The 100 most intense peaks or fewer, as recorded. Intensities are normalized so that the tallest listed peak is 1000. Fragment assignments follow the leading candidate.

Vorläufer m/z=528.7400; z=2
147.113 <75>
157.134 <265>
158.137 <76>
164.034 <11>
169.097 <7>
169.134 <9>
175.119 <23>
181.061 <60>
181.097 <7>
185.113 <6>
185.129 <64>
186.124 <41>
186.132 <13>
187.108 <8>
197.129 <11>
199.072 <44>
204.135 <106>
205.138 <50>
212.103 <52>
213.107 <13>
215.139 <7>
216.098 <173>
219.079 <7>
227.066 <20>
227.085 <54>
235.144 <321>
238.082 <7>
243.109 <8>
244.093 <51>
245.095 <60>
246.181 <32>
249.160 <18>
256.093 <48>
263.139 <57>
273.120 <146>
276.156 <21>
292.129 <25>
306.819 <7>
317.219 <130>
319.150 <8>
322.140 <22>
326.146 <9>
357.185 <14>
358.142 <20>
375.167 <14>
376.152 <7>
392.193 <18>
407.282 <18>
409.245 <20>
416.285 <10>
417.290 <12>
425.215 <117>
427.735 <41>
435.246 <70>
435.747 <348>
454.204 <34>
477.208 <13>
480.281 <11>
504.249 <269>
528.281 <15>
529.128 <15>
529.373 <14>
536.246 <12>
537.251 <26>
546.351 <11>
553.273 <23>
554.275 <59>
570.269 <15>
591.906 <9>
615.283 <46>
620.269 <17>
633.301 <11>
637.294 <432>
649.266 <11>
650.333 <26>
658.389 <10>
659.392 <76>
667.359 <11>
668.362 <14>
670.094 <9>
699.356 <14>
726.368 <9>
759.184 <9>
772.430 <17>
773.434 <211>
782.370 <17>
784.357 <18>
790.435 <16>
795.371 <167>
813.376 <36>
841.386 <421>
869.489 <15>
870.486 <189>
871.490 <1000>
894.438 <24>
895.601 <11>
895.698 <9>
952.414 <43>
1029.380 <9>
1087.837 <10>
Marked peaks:
m/z 175.119: y1 +R
m/z 425.215: y3 +SY
m/z 637.294: y5 +PD
m/z 319.150: y5++
m/z 784.357: y6 +F
m/z 841.386: y7 +G
m/z 216.098: b2 +SQ
m/z 273.120: b3 +G
m/z 620.269: y5-NH3
m/z 952.414: y8-NH3
m/z 199.072: b2-NH3
m/z 256.093: b3-NH3
Top hit: SQGFPDSYR 99%
Formula: C46H65N13O16 | Calculated monoisotopic mass: 1055.4672 Da | Precursor mass error: -1.7 ppm | Matched intensity: 24% | Bond coverage: 5 of 8 | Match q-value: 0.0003 | Species: Mus musculus | Precursor neutral mass: 1055.465 Da | Order taken from the database: S1-Q2, P5-D6, S7-Y8

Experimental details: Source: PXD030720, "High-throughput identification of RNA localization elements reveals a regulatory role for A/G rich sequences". The sample was prepared from Mus musculus. Conditions of this sample: material: RNA pull-down eluate from differentiated neuronal cell lysate; extract: desthiobiotinylated RNA affinity purification. Protein cleavage by trypsin. The experiment used Q Exactive HF as its mass spectrometer. The peak lists were processed by MaxQuant, which moves fragments of known charge to their 1+ m/z.